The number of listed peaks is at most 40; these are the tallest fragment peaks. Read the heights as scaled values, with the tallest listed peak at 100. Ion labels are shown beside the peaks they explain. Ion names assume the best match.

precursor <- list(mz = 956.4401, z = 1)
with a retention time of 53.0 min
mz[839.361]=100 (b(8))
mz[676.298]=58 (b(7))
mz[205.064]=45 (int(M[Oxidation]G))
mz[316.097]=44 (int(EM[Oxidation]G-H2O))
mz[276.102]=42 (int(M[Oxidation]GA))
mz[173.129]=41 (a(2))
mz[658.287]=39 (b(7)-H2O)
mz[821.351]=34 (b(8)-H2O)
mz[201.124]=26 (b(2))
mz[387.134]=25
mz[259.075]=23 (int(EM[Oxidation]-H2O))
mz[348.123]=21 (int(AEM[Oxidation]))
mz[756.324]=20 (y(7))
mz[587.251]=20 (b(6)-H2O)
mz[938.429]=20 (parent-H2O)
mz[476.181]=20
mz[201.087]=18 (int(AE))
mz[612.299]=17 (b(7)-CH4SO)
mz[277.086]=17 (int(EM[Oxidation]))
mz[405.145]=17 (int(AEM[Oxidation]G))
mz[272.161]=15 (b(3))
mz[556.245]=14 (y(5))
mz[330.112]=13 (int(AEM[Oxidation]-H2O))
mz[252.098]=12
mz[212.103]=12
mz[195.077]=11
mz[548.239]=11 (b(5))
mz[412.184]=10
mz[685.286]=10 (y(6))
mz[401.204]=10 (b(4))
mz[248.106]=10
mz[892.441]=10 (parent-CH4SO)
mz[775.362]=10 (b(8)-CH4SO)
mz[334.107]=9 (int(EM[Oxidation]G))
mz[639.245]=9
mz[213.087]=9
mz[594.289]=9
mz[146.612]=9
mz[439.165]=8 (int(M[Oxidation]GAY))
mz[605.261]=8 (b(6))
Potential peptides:
- SIAEM[Oxidation]GAYV, 0.99
Mods: oxidation on M5; Chemical formula: C41H65N9O15S; Precursor mass error: +0.8 ppm; Share of listed intensity explained: 84%; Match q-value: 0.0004; Protein: Eukaryotic translation initiation factor 2 subunit 1 (EIF2S1, P05198); Protein positions: 26-34; Order taken from the database: S1-I2

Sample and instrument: Sample source (organism): Homo sapiens. Conditions of this sample: run type: fraction series; strain: SK-N-MC expressing HLA-A*02:01; material: cells; health: Ewing sarcoma; treatment: interferon gamma; dose: 100 IU/mL; time: 24 h; extract: HLA class I peptides (bb7.2 immunoprecipitation); fraction: 10. The analysis was done without digesting the sample with a protease. The peptide ions were fragmented by HCD; the mass spectrometer was Orbitrap Fusion.